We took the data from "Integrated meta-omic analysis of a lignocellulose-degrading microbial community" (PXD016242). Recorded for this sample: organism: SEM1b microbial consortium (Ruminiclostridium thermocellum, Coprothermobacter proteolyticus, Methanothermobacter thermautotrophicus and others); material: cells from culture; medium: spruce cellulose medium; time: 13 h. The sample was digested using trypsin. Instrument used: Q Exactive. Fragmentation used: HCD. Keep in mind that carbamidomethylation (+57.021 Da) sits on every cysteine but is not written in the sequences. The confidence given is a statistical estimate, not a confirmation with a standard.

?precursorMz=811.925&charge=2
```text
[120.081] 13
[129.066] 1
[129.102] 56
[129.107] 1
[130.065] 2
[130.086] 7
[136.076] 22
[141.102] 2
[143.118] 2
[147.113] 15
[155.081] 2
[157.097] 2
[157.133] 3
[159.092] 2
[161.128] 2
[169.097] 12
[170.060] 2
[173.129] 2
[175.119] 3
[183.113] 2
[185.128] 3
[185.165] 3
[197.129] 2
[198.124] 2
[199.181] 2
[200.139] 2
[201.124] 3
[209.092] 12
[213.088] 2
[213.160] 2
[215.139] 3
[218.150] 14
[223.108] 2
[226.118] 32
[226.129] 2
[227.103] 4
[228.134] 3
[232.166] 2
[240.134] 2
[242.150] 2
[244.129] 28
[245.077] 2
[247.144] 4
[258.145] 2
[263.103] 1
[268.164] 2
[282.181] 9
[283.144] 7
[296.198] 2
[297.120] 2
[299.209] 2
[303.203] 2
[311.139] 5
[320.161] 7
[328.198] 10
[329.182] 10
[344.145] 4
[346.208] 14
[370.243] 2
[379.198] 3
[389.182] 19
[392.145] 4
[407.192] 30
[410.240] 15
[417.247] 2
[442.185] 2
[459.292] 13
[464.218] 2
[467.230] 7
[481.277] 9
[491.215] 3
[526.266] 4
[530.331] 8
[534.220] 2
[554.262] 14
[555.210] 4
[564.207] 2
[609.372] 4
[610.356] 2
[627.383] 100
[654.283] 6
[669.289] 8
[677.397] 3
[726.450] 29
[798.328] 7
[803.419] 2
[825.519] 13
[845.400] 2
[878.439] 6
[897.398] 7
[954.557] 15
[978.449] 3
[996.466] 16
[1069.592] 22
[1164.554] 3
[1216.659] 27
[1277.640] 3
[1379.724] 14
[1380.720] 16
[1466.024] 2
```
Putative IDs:
* DKYFN[Deamidated]EVVPALQAK: 0.99
PTMs: deamidation on N5
Elemental formula: C75H115N17O23
Calculated monoisotopic mass: 1621.8352 Da
Intensity explained: 86%
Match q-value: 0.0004
Source protein: Large ribosomal subunit protein uL5 (rplE, A3DJI4)
Observed mass: 1621.835 Da
Stretches of unproven order: D1-K2
Peak identities: 147.113 -> y1; 218.150 -> y2; 346.208 -> y3; 459.292 -> y4; 530.331 -> y5; 627.383 -> y6; 726.450 -> y7; 825.519 -> y8; 954.557 -> y9; 1069.592 -> y10; 1216.659 -> y11; 1379.724 -> y12; 244.129 -> b2; 407.192 -> b3; 554.262 -> b4; 669.289 -> b5; 798.328 -> b6; 897.398 -> b7; 996.466 -> b8; 1164.554 -> b10; 1277.640 -> b11; 129.102 -> y1-H2O; 130.086 -> y1-NH3; 200.139 -> y2-H2O; 201.124 -> y2-NH3; 328.198 -> y3-H2O; 329.182 -> y3-NH3; 610.356 -> y6-NH3; 226.118 -> b2-H2O; 227.103 -> b2-NH3; 389.182 -> b3-H2O; 978.449 -> b8-H2O; 379.198 -> a3; 526.266 -> a4; 803.419 -> prec-NH3++; 141.102 -> internal PA-CO; 157.133 -> internal AL-CO; 169.097 -> internal PA; 185.128 -> internal AL; 197.129 -> internal VP; 242.150 -> internal LQ; 245.077 -> internal N[Deamidated]E; 263.103 -> internal FN[Deamidated]; 268.164 -> internal VPA; 282.181 -> internal PAL; 283.144 -> internal YF-CO; 296.198 -> internal VVP; 311.139 -> internal YF; 344.145 -> internal N[Deamidated]EV; 392.145 -> internal FN[Deamidated]E; 410.240 -> internal PALQ; 481.277 -> internal PALQA; 491.215 -> internal FN[Deamidated]EV; 555.210 -> internal YFN[Deamidated]E; 120.081 -> imm. F; 136.076 -> imm. Y; 1380.720 -> y12 iso1